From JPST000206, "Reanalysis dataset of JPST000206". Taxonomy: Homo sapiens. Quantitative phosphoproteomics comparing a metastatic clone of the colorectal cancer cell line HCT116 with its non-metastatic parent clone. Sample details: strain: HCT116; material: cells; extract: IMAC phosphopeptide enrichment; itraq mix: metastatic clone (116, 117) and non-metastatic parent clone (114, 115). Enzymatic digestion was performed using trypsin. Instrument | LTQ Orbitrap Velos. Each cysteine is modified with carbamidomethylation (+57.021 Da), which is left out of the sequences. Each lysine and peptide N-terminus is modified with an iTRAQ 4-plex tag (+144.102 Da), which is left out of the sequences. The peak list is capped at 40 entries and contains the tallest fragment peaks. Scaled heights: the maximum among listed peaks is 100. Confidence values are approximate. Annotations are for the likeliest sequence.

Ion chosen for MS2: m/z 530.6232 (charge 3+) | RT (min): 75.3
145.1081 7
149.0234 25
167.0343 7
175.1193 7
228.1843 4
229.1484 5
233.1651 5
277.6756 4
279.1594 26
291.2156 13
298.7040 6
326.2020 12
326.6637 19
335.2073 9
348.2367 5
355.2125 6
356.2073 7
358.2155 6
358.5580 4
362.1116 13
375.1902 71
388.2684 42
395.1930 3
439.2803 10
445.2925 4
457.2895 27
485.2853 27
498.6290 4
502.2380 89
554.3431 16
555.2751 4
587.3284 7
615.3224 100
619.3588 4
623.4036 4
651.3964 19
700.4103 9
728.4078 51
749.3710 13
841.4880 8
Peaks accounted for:
291.2156	y1 +K
388.2684	y2 +P
326.6637	y4^2+ +PS(+79.97)
749.3710	y5 +P
375.1902	y5^2+
502.2380	b5
615.3224	b6 +L
728.4078	b7 +L
841.4880	b8 +L
457.2895	y3-H3PO4
229.1484	y3-H3PO4^2+
554.3431	y4-H3PO4
277.6756	y4-H3PO4^2+
651.3964	y5-H3PO4
326.2020	y5-H3PO4^2+
587.3284	a6
700.4103	a7
362.1116	int(PPS(+79.97))
145.1081	cleaved tag
Interpretation: AGGGDLLLPPS(+79.97)PK - 99%
Mods: phosphorylation on S11; Elemental formula: C63[13C]6H117N16[15N]2O22P; Calculated mass: 1588.8469 Da; Precursor error: +0.5 ppm; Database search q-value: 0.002; Source protein: Brefeldin A-inhibited guanine nucleotide-exchange protein 3 (ARFGEF3, Q5TH69); Organism: Homo sapiens; Neutral mass: 1588.848 Da